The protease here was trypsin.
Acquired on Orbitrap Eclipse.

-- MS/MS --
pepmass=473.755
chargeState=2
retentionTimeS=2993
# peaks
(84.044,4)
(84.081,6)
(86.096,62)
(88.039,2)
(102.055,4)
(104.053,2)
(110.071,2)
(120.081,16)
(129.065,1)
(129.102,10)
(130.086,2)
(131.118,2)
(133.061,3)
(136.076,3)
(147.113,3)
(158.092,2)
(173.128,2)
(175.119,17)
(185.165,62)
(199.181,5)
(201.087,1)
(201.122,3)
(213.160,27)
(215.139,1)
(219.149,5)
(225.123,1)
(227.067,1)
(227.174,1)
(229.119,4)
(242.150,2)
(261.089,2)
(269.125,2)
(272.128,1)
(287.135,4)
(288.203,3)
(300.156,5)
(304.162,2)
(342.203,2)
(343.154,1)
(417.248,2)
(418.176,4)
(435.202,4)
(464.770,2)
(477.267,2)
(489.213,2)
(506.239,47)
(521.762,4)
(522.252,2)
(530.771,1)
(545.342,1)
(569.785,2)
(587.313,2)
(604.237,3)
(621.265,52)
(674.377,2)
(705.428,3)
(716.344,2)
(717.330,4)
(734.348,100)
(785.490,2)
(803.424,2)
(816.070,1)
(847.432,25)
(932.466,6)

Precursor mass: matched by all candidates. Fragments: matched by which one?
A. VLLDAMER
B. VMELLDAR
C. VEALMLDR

Option: A; peptide: VLLDAMER.

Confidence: near certain
Identified fragments: y6 = 734.348, imm(L/I) = 86.096, a2 = 185.165, y5 = 621.265, y4 = 506.239, b2 = 213.160, y7 = 847.432, y1 = 175.119, internal LL-CO = 199.181, internal LDA = 300.156, imm(E) = 102.055, y3-NH3 = 418.176, y2-NH3 = 287.135, imm(E-H2O) = 84.044, y3 = 435.202, internal LD = 229.119, y6-NH3 = 717.330, internal LD-CO = 201.122, y5-NH3 = 604.237, y2 = 304.162, y4-NH3 = 489.213, imm(D) = 88.039, y6-H2O = 716.344, internal ME = 261.089, y1-NH3 = 158.092, imm(M) = 104.053, internal LLD = 342.203, internal LL = 227.174